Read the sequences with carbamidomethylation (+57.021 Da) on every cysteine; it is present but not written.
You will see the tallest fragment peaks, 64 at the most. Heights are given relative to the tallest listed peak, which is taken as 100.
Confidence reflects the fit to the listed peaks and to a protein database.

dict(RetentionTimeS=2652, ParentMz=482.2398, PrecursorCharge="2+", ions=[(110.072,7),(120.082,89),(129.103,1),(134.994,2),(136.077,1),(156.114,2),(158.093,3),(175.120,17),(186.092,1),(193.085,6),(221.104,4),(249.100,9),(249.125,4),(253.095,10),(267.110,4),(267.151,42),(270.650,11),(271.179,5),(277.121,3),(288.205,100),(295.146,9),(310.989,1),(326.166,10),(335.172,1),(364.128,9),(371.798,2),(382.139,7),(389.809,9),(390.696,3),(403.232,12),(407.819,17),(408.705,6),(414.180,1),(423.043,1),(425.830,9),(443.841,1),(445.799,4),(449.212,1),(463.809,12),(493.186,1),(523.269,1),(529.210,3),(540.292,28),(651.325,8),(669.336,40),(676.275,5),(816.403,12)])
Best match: FFEHDLR
Conf.: confident, 99%
Other candidates: -
Mods: none; Matched intensity: 85%; Bond coverage: 6 of 6; From protein: Protein CASC3 (CASC3, O15234); Location: 188-194; Residues the ladder does not order: none
Peaks accounted for: 288.205 [y2], 120.082 [imm(F)], 267.151 [a2], 669.336 [y5], 540.292 [y4], 175.120 [y1], 816.403 [y6], 403.232 [y3], 270.650 [y4²⁺], 253.095 [internal-HD], 326.166 [y5-H2O²⁺], 249.100 [internal-EH-H2O], 295.146 [b2], 364.128 [internal-EHD-H2O], 651.325 [y5-H2O], 110.072 [imm(H)], 382.139 [internal-EHD], 408.705 [y6²⁺], 676.275 [b5], 271.179 [y2-NH3], 249.125 [internal-FE-CO], 267.110 [internal-EH], 158.093 [y1-NH3], 529.210 [internal-FEHD], 277.121 [internal-FE], 335.172 [y5²⁺], 523.269 [y4-NH3], 414.180 [internal-FEH]

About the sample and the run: The sample was sourced from Homo sapiens. How were the ions fragmented? By HCD.